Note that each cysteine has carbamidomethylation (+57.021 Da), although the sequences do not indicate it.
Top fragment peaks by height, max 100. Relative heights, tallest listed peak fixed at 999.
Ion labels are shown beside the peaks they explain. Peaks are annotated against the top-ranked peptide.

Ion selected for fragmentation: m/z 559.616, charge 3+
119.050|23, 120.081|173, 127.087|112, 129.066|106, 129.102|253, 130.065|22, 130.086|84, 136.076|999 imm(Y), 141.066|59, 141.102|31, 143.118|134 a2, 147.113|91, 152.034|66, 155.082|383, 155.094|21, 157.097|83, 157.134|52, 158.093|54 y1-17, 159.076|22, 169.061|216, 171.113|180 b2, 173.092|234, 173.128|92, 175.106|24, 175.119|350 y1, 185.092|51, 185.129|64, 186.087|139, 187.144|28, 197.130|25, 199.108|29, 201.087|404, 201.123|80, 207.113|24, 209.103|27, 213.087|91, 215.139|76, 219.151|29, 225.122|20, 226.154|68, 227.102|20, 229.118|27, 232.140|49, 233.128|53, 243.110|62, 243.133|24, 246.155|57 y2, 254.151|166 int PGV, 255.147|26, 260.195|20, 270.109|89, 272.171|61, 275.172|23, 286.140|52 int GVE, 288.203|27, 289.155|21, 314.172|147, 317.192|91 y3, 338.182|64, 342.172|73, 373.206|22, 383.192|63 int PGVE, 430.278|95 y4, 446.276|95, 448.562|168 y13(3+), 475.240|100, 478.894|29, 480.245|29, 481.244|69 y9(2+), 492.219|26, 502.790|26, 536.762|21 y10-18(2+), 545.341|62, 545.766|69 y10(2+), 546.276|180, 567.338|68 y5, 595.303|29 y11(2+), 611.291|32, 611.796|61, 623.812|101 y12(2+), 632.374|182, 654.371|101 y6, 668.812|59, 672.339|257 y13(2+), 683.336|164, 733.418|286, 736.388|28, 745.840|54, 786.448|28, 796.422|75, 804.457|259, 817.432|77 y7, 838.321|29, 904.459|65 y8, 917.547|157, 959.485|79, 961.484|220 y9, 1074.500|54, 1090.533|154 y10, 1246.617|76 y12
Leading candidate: VAYPGVEGSYSHLAAR [99%]
PTMs: none; Formula: C75H113N21O23; Calculated monoisotopic mass: 1675.8318 Da; Explained intensity: 37%; Bonds covered: 14 of 15; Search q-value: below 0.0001; Species: Myxococcus xanthus; Neutral mass: 1675.826 Da
Probably co-isolated: GQGPDFDYLHAHYR, charge 3, m/z 559.26; its peaks: b2 186.087, b3 243.110, y2 338.182, y3 475.240, y4 546.276, y5 683.336, y6 796.422, y7 959.485

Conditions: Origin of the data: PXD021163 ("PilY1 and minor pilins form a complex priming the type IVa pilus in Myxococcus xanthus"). Species of origin: Myxococcus xanthus DK 1622. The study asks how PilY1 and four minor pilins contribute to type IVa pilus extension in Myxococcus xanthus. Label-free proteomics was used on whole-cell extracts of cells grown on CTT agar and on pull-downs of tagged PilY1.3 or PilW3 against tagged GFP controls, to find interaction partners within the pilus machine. Experimental condition: strain: DK1622 derivative. Cleaved with trypsin. Instrument: Q Exactive.